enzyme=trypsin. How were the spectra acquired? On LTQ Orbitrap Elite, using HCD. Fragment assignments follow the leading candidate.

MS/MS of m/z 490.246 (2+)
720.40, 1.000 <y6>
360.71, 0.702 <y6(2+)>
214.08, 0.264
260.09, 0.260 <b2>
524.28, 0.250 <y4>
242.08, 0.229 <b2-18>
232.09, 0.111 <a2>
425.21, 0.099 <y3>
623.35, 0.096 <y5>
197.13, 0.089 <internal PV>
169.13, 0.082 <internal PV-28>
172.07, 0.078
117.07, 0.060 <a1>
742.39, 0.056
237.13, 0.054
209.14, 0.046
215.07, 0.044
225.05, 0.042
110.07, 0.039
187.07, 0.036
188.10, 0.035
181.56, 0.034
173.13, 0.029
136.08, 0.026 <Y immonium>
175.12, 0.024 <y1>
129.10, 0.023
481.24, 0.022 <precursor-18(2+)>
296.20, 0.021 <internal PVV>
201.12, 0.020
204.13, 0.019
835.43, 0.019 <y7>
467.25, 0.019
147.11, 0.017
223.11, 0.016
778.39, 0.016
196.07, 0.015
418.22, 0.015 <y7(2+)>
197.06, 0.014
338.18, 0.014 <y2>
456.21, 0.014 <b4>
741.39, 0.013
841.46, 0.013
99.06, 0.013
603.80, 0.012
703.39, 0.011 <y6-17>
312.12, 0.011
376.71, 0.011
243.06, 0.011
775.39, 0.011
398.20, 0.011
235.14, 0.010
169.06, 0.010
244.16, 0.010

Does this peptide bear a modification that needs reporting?
Yes, the peptide has carbamidomethylation on the N-terminus.

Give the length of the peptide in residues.
Residues: 8.

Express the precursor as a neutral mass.
It comes to 978.477 Da, via (m/z − 1.00728) × 2.

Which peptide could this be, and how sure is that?
  [Carbamidomethyl]-SDPVVSYR (probable)